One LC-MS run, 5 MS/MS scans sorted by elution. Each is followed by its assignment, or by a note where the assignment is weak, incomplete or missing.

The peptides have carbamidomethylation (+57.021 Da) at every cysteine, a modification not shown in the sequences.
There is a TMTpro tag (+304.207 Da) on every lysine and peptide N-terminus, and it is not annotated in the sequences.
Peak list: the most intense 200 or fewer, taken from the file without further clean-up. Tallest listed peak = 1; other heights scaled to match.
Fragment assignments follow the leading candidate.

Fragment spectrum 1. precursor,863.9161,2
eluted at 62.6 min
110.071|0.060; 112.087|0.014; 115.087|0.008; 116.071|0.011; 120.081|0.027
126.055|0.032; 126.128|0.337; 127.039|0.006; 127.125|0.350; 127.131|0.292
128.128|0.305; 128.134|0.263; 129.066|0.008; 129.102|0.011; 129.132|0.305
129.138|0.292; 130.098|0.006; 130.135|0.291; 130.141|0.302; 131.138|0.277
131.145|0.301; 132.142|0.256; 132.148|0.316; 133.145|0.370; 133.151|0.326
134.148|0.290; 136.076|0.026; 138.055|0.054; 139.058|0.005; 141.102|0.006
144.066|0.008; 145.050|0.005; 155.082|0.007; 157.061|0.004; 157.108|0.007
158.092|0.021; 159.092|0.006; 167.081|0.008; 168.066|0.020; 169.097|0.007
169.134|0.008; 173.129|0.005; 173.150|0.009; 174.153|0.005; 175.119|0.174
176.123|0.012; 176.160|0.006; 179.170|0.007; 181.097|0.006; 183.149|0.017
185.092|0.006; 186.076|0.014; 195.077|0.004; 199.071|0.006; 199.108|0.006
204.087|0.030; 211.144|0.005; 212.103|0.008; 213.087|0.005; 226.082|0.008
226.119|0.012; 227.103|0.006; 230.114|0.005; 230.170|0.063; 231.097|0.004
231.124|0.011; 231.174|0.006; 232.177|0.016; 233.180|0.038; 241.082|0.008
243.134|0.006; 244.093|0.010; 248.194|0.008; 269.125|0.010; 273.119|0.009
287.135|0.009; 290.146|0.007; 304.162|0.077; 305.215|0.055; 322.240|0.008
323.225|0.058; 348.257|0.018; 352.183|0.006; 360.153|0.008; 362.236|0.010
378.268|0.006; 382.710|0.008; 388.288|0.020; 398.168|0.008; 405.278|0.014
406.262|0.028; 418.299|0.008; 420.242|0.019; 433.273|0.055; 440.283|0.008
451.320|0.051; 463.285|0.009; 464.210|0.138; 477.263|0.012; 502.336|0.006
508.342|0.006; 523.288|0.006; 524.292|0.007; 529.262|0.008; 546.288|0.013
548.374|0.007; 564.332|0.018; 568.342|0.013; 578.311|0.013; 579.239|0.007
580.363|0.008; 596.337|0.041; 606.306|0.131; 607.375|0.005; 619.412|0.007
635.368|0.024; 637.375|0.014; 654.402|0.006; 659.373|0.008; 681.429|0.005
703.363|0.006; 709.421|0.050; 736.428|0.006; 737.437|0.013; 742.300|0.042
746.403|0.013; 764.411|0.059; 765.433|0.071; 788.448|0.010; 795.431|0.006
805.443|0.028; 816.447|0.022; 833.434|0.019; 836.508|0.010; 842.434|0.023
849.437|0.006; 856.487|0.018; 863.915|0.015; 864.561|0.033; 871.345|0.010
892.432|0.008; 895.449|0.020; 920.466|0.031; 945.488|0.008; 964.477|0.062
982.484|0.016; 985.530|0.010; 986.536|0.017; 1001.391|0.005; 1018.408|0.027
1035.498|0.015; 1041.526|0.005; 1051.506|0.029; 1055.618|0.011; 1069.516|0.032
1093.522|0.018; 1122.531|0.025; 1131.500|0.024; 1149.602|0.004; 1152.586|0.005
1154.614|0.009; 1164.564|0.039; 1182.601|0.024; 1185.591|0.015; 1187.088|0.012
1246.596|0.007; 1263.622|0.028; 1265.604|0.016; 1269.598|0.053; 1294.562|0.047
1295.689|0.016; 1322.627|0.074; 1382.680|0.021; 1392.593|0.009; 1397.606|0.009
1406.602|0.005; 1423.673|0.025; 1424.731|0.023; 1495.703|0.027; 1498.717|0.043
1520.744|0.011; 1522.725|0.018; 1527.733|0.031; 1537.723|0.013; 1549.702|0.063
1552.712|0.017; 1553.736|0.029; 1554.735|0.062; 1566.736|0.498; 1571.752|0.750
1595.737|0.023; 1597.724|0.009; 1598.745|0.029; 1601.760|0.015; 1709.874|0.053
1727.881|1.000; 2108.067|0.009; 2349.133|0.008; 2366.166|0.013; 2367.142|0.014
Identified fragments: y1 +R (175.119), y2 +D (290.146), y4 +SS (464.210), y5 +D (579.239), y6 +Y (742.300), y7 +E (871.345), y8 +F (1018.408), y9 +I (1131.500), y10 +Y (1294.562), b1 +Q (433.273), b2 +Y (596.337), b3 +I (709.421), b4 +F (856.487), b5 +E (985.530), b7 +YD (1263.622), b10 +SSD (1552.712), y1-H2O (157.108), y1-NH3 (158.092), y2-NH3 (273.119), y3-NH3 (360.153), y8-NH3 (1001.391), b7-NH3 (1246.596), a1 (405.278), a2 (568.342), a3 (681.429), p++ (863.915), imm R-NH3 (112.087), imm F (120.081), imm Y (136.076), cleaved tag (305.215), reporter (126.128), reporter (127.125), reporter (127.131), reporter (128.128), reporter (128.134), reporter (129.132), reporter (129.138), reporter (130.135), reporter (130.141), reporter (131.138), reporter (131.145), reporter (132.142), reporter (132.148), reporter (133.145), reporter (133.151), reporter (134.148), y1 isotope (176.123)
Leading candidate: QYIFEYDSSDR, strong, 90%
Modifications: only the fixed ones
Molecular formula: C71[13C]7H112N16[15N]2O26
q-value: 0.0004
From protein: Teneurin-2 (Tenm2, Q9R1K2)
Residues whose order the peaks leave open: none
Likely also present: TGTAEMSSILEER [z=2] - y2 (304.162), b2 (463.285), y4 (546.288), b3 (564.332), b4 (635.368), y5 (659.373), y6 (746.403), b5 (764.411), y7 (833.434), b6 (895.449), y8 (964.477), b7 (982.484), b8 (1069.516), y9 (1093.522), y10 (1164.564), b9 (1182.601), y11 (1265.604), b10 (1295.689), y12 (1322.627), b11 (1424.731)

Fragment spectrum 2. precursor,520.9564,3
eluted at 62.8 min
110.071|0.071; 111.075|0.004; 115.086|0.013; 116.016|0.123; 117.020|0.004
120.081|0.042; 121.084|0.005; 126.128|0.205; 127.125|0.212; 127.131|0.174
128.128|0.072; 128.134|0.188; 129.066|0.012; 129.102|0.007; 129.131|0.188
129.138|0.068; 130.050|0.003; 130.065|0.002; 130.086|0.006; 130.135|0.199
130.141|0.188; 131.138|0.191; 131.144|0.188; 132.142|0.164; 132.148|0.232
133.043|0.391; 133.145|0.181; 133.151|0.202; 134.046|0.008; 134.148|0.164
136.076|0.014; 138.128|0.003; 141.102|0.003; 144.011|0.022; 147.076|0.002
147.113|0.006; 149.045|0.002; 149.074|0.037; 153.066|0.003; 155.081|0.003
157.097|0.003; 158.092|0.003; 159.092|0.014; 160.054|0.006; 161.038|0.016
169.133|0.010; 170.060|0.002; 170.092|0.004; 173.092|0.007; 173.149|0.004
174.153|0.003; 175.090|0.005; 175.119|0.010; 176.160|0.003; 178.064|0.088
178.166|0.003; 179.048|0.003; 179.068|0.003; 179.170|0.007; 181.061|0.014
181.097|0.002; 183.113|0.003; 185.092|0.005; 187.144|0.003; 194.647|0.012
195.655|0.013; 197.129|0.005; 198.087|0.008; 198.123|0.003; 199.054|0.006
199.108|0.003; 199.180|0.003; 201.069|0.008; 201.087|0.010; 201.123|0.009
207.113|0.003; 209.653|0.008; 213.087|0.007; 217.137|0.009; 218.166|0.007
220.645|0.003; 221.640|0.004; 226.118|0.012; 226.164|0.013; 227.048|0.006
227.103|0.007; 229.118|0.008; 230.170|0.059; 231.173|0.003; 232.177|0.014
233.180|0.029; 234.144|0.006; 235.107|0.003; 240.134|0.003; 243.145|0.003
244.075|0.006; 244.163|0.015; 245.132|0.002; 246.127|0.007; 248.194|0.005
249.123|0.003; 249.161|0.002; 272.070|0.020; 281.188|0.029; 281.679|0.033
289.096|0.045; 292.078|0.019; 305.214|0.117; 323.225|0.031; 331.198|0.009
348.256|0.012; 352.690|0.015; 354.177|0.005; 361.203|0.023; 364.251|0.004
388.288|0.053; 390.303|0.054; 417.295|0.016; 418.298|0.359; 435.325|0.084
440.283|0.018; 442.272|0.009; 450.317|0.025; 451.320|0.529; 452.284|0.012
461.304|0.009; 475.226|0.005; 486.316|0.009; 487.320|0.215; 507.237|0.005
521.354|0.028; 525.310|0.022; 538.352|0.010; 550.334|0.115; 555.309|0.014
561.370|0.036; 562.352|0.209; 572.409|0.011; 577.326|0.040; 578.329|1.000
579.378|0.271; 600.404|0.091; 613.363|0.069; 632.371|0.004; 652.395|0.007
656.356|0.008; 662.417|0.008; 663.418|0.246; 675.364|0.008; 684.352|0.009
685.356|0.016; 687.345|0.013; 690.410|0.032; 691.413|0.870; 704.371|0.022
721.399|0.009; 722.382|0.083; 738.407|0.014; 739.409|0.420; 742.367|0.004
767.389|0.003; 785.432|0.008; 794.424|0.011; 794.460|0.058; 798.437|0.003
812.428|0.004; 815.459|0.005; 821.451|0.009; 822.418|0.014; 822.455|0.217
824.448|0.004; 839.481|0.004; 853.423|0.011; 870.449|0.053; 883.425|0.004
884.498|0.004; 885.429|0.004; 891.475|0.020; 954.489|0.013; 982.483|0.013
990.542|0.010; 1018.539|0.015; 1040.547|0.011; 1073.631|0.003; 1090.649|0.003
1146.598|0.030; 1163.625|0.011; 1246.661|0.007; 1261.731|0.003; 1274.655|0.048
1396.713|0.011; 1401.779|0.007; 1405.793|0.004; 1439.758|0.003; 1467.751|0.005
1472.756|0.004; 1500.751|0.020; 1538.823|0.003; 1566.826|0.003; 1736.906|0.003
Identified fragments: y1 +K (451.320), y1++ (226.164), y2 +Q (579.378), y3 +C (739.409), y4 +M (870.449), b1 +L (418.298), b2 +C (578.329), b3 +L (691.413), b4 +M (822.455), b5 +C (982.483), y2-H2O (561.370), y2-NH3 (562.352), y2-NH3++ (281.679), y3-H2O (721.399), y3-NH3 (722.382), y4-NH3 (853.423), a1 (390.303), a2 (550.334), a3 (663.418), a4 (794.460), a5 (954.489), internal LM-CO (217.137), internal LM (245.132), internal CQ (289.096), internal MC (292.078), imm C(cam) (133.043), cleaved tag (305.214), reporter (126.128), reporter (127.125), reporter (127.131), reporter (128.128), reporter (128.134), reporter (129.131), reporter (129.138), reporter (130.135), reporter (130.141), reporter (131.138), reporter (131.144), reporter (132.142), reporter (132.148), reporter (133.145), reporter (133.151), reporter (134.148), imm C(cam) isotope (134.046)
Leading candidate: LCLMCQK, very strong, 99%
Modifications: only the fixed ones
Molecular formula: C54[13C]14H119N13[15N]4O17S3
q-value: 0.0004
From protein: Ring finger protein 214 (Rnf214, D4A3V4)
Residues whose order the peaks leave open: none

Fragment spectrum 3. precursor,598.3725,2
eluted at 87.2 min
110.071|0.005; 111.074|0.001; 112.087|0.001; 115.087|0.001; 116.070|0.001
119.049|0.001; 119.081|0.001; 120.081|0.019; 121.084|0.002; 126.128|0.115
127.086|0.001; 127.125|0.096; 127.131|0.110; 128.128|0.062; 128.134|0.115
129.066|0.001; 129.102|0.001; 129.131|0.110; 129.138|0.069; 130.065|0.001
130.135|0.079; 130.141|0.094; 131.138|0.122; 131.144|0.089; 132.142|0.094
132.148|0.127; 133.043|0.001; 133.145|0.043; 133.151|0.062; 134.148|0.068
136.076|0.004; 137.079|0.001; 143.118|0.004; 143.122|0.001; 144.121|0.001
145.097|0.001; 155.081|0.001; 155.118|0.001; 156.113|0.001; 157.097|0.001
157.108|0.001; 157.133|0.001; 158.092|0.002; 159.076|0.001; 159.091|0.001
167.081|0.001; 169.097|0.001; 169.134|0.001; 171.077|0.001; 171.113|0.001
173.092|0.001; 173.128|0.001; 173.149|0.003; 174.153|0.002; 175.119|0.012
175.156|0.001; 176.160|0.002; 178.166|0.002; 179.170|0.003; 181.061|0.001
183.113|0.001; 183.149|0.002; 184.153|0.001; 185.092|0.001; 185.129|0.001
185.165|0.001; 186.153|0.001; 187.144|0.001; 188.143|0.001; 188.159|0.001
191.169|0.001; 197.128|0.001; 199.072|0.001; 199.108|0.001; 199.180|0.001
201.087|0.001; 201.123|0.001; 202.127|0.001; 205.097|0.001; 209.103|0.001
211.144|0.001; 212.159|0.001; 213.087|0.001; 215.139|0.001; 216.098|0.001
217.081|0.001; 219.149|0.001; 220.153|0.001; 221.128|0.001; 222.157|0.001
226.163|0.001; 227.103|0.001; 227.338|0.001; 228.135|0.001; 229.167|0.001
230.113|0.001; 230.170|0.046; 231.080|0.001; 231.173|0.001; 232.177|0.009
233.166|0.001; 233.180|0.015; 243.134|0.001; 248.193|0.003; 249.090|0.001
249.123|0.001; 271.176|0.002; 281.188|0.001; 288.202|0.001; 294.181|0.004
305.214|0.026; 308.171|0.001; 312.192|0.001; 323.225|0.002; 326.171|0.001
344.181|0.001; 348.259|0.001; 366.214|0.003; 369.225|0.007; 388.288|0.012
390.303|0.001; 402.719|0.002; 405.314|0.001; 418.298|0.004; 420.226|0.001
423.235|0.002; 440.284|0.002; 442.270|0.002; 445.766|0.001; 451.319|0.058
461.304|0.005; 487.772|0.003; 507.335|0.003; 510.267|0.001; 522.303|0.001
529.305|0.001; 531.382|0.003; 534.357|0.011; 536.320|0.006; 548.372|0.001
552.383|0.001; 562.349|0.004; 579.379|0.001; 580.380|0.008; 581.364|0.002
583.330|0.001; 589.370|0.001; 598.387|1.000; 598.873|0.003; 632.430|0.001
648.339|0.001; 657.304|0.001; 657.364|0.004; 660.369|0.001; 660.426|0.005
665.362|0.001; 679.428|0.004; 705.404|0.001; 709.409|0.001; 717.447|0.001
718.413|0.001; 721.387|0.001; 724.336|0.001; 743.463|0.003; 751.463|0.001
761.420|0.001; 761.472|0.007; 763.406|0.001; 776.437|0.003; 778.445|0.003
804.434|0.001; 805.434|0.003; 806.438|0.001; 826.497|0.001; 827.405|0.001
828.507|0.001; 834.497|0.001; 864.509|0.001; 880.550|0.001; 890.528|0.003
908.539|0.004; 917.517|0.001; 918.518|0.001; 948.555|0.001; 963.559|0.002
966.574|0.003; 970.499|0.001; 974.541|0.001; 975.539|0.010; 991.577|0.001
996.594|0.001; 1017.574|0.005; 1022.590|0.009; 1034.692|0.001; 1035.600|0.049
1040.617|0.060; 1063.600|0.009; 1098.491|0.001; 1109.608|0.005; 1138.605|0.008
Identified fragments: y1 +R (175.119), y2 +L (288.202), y4 +TF (536.320), y5 +E (665.362), y6 +L (778.445), b1 +L (418.298), b2 +L (531.382), b3 +E (660.426), b4 +T (761.472), b5 +F (908.539), y1-H2O (157.108), y1-NH3 (158.092), y2-NH3 (271.176), y5-NH3 (648.339), y6-NH3 (761.420), b4-H2O (743.463), b5-H2O (890.528), a1 (390.303), a3 (632.430), a5 (880.550), p-H2O++ (589.370), imm R-NH3 (112.087), imm F (120.081), cleaved tag (305.214), reporter (126.128), reporter (127.125), reporter (127.131), reporter (128.128), reporter (128.134), reporter (129.131), reporter (129.138), reporter (130.135), reporter (130.141), reporter (131.138), reporter (131.144), reporter (132.142), reporter (132.148), reporter (133.145), reporter (133.151), reporter (134.148), imm F isotope (121.084)
Leading candidate: LLETFLR, strong, 90%
Modifications: only the fixed ones
Molecular formula: C50[13C]7H95N11[15N]2O14
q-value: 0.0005
Residues whose order the peaks leave open: none

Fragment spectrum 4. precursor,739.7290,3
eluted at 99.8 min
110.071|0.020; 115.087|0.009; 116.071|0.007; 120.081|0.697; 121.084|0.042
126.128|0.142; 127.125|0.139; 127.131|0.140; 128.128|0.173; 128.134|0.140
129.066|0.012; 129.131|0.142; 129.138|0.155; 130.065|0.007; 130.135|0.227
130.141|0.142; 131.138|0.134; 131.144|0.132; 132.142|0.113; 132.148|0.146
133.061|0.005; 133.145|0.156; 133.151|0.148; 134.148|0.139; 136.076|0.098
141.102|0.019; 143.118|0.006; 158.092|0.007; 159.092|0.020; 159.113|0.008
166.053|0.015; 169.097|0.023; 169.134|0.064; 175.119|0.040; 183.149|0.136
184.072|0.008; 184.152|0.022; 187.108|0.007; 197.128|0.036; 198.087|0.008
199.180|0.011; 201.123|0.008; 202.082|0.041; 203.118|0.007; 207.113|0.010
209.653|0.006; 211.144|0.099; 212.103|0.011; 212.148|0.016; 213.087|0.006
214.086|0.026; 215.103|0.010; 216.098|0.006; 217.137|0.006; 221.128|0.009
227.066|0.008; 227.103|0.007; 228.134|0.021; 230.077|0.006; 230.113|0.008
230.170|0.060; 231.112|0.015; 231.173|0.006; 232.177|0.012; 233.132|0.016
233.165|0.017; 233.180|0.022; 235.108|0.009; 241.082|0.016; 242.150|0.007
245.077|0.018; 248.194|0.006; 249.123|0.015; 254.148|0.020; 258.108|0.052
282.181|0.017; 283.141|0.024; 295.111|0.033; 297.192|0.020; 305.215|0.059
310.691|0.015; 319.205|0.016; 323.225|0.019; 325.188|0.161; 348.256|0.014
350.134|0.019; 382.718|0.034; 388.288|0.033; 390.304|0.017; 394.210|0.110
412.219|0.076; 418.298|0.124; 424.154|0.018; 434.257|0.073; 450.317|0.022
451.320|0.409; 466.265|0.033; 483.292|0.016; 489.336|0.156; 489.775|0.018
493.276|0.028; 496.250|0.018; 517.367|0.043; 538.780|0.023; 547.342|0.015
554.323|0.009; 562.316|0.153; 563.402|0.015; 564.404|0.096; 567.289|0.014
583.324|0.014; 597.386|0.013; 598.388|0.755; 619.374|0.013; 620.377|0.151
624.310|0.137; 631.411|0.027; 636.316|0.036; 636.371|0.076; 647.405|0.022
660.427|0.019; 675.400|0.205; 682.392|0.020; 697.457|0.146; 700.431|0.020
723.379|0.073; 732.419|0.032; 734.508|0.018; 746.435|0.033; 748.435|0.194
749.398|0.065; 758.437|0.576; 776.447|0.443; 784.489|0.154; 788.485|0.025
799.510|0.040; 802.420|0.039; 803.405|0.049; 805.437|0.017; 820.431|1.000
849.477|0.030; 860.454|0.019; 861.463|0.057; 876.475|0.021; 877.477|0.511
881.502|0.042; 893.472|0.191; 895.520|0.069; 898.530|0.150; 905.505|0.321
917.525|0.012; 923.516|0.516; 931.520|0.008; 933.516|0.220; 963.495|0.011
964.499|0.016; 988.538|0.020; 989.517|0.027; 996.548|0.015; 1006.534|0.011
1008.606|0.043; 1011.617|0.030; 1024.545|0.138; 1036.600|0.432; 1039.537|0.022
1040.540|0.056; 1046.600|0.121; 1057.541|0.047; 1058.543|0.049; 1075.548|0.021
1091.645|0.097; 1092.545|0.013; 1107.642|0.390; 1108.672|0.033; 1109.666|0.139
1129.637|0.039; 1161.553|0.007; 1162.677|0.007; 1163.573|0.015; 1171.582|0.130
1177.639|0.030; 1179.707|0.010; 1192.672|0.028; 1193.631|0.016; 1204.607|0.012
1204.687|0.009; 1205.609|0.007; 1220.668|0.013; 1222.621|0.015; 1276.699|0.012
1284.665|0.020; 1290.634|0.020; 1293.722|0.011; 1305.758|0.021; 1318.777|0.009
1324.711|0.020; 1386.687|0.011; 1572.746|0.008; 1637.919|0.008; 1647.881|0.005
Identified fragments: y1 +R (175.119), y4 +SSF (496.250), y5 +A (567.289), y6 +G (624.310), y7 +V (723.379), y8 +P (820.431), y9 +L (933.516), y10 +I (1046.600), y11 +M(+15.99) (1193.631), b1 +L (418.298), b2 +A (489.336), b3 +M (620.377), b4 +Q (748.435), b5 +E (877.477), b6 +F (1024.545), b7 +M(+15.99) (1171.582), b8 +I (1284.665), y1-NH3 (158.092), y8-H2O (802.420), y8-NH3 (803.405), y11-CH4SO (1129.637), y12-CH4SO (1276.699), b5-NH3 (860.454), b6-H2O (1006.534), b8-CH4SO (1220.668), a1 (390.304), a5 (849.477), a6 (996.548), internal GAS-H2O (198.087), internal GAS (216.098), internal VGA (228.134), internal PVG (254.148), internal PVGA (325.188), internal PVGAS (412.219), internal EFM(+15.99) (424.154), imm F (120.081), cleaved tag (305.215), reporter (126.128), reporter (127.125), reporter (127.131), reporter (128.128), reporter (128.134), reporter (129.131), reporter (129.138), reporter (130.135), reporter (130.141), reporter (131.138), reporter (131.144), reporter (132.142), reporter (132.148), reporter (133.145), reporter (133.151), reporter (134.148), imm F isotope (121.084)
Leading candidate: LAMQEFM(+15.99)ILPVGASSFR, strong, 90%; alternatively LAM(+15.99)QEFMILPVGASSFR, very weak, 10%
Modifications: oxidation on M7
Molecular formula: C94[13C]7H162N22[15N]2O27S2
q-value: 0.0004
Residues whose order the peaks leave open: S14-F16

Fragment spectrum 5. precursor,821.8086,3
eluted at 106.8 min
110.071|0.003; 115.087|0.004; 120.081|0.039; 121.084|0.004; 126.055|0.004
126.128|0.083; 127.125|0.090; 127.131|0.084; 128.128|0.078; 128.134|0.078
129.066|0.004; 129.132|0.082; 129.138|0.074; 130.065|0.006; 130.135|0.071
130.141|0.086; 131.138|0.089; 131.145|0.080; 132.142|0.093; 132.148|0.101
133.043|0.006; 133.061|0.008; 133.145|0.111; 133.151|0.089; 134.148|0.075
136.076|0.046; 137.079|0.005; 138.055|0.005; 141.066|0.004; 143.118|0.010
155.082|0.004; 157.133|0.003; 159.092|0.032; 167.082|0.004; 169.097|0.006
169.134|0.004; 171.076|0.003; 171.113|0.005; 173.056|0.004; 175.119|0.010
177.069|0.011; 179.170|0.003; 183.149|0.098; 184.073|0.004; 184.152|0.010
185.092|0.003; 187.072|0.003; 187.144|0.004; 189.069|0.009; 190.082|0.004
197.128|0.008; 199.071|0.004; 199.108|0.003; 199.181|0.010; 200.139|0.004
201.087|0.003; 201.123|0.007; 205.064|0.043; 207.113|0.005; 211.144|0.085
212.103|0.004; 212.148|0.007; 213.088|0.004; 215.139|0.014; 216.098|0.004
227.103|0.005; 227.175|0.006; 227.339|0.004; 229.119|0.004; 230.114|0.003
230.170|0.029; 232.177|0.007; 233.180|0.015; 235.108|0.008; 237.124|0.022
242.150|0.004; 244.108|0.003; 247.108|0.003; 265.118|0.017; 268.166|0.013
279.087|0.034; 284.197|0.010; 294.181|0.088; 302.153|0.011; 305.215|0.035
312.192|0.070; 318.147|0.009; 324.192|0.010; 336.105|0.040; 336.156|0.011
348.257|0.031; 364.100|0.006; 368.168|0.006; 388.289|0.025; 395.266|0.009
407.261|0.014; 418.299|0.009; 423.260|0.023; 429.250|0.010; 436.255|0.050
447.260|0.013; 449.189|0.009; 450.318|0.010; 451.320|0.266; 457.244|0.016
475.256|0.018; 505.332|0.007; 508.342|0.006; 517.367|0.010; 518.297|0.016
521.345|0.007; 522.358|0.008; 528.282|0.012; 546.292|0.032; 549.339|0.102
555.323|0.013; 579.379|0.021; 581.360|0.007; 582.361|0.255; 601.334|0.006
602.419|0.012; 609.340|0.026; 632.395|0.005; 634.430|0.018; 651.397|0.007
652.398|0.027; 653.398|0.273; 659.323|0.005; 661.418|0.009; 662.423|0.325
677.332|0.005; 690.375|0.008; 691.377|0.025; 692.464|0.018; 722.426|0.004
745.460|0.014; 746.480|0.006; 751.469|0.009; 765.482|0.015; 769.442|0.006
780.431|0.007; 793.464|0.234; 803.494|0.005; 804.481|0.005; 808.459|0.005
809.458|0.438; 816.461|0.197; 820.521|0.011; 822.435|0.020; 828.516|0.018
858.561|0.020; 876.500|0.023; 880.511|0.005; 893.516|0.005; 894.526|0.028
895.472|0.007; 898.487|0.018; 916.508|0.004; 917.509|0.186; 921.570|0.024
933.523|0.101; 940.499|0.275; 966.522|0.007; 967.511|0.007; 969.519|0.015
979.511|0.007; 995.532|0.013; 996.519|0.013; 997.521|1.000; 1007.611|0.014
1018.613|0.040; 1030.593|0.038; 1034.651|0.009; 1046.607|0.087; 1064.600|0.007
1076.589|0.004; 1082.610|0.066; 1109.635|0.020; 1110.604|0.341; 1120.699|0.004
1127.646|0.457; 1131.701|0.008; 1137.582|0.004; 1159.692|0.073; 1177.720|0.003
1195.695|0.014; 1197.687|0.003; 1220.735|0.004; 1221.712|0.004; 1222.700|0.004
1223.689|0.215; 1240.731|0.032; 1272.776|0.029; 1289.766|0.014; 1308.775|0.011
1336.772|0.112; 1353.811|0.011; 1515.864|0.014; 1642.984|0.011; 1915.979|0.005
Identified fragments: y1 +K (451.320), y2 +M (582.361), y3 +A (653.398), y4 +Y (816.461), y5 +T (917.509), y6 +L (1030.593), y7 +P (1127.646), y8 +L (1240.731), y9 +L (1353.811), y13+++ (601.334), b1 +M (436.255), b2 +L (549.339), b3 +L (662.423), b4 +M(+15.99) (809.458), b5 +M (940.499), b6 +G (997.521), b7 +L (1110.604), b8 +L (1223.689), b9 +L (1336.772), y7-H2O (1109.635), y7-H2O++ (555.323), b4-CH4SO (745.460), b5-CH4SO (876.500), b6-CH4SO (933.523), b6-H2O (979.511), b7-CH4SO (1046.607), b8-CH4SO (1159.692), b9-CH4SO (1272.776), a2 (521.345), a3 (634.430), a7 (1082.610), a8 (1195.695), a9 (1308.775), internal GL-CO (143.118), internal GL (171.113), internal LP-CO (183.149), internal LT-CO (187.144), internal MG (189.069), internal LT-H2O (197.128), internal LL-CO (199.181), internal YA-CO (207.113), internal LP (211.144), internal LT (215.139), internal LL (227.175), internal YA (235.108), internal TY-CO (237.124), internal TY-H2O (247.108), internal TY (265.118), internal GLL (284.197), internal PLT-H2O (294.181), internal MGL (302.153), internal PLT (312.192), internal TYA-H2O (318.147), internal M(+15.99)MG (336.105), internal TYA (336.156), internal LM(+15.99)MG (449.189), internal PLTY (475.256), internal PLTYA (546.292), internal PLTYAM (677.332), imm Y (136.076), cleaved tag (305.215), reporter (126.128), reporter (127.125), reporter (127.131), reporter (128.128), reporter (128.134), reporter (129.132), reporter (129.138), reporter (130.135), reporter (130.141), reporter (131.138), reporter (131.145), reporter (132.142), reporter (132.148), reporter (133.145), reporter (133.151), reporter (134.148), imm Y isotope (137.079), internal LP-CO isotope (184.152), internal LP isotope (212.148)
Leading candidate: MLLM(+15.99)MGLLLPLTYAMK, moderate, 70%; alternatively MLLMM(+15.99)GLLLPLTYAMK, very weak, 25%

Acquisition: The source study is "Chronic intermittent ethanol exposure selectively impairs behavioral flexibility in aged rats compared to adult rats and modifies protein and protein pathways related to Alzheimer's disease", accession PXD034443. The biological material was derived from Rattus norvegicus. Conditions of this sample: material: hippocampus; time: young adult (8 weeks old at start); tmt mix: ethanol gavage and water gavage rats; fraction: 20. Protease: trypsin. The measurements were made on Q Exactive HF.